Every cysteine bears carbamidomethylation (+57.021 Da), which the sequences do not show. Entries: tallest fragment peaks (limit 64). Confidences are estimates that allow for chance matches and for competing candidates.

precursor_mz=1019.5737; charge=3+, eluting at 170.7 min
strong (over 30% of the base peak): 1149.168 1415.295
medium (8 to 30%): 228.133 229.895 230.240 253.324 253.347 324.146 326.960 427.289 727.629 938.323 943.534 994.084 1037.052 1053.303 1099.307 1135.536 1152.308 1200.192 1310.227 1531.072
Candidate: not identified
Neutral mass: 3055.699 Da

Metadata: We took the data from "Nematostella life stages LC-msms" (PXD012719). The biological material was derived from Nematostella vectensis. enzyme=trypsin. Spectra were acquired by HCD fragmentation; the instrument was Q Exactive.